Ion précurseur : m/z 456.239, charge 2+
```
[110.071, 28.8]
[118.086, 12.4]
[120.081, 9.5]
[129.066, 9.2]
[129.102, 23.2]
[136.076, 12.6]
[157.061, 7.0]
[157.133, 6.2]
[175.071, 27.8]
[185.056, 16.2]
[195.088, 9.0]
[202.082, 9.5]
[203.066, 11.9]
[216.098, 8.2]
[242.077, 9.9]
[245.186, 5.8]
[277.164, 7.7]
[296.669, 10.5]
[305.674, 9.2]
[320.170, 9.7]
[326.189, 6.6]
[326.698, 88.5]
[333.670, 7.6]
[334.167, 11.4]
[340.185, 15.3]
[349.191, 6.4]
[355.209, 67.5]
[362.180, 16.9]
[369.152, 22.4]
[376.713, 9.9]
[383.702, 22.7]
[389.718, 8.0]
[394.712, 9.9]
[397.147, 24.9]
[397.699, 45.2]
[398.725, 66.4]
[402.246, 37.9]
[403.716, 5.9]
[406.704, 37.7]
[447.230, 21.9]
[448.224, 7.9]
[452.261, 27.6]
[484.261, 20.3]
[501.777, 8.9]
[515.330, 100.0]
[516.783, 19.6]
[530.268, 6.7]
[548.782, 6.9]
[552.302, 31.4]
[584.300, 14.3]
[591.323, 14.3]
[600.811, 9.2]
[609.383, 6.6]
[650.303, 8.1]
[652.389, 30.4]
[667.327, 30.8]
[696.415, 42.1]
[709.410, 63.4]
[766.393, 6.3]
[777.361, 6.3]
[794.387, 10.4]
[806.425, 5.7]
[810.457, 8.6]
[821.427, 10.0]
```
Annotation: imm H at 110.071, y1 at 118.086, int(GA) at 129.066, a2 at 175.071, b2-H2O at 185.056, int(GH) at 195.088, b2 at 203.066, b3-H2O at 242.077, y6²⁺ at 326.698, b6²⁺ at 333.670, y7²⁺ at 355.209, b7²⁺ at 362.180, a4 at 369.152, y8-H2O²⁺ at 389.718, b4 at 397.147, b8²⁺ at 397.699, y8²⁺ at 398.725, y4 at 402.246, p-H2O²⁺ at 447.230, y5 at 515.330, y6 at 652.389, y7 at 709.410, a8 at 766.393, b8-NH3 at 777.361, b8 at 794.387
Candidate peptides:
#1 DSGHIRGAV [99%]
Modifications: none
Elemental formula: C37H62N14O13
Explained intensity: 59%
Bond coverage: 8 of 8
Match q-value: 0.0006
Protein: Thiosulfate sulfurtransferase (TST, Q16762)
Precursor neutral mass: 910.463 Da

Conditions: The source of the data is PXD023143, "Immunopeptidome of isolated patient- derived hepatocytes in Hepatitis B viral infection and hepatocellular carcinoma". organism=Homo sapiens. The sample: extract: HLA-I bound peptides (immunoprecipitation). The peptides were measured without protease digestion. Data were collected with HCD fragmentation on Orbitrap Fusion Lumos.